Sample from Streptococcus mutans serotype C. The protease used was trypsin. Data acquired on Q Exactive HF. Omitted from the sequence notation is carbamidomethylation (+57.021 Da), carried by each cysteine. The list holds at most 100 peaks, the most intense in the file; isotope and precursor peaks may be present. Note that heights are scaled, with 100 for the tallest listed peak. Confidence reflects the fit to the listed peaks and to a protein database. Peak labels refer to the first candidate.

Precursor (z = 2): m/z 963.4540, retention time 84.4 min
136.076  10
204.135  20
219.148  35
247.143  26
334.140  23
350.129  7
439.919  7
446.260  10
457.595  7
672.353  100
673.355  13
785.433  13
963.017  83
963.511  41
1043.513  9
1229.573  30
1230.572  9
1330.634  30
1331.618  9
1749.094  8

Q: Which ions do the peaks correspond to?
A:
204.135  y2
446.260  y4
672.353  y6
785.433  y7
1043.513  y9
1229.573  y11
1330.634  y12
247.143  b2
219.148  a2
334.140  internal FAD
136.076  immonium Y
673.355  y6 iso1
1230.572  y11 iso1

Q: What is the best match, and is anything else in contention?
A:
  VFADYTGEEELPELEGK (prob. 99%)

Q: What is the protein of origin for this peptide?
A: Phosphoribosylformylglycinamidine cyclo-ligase (purM, Q8DWL1), residues 199 to 215.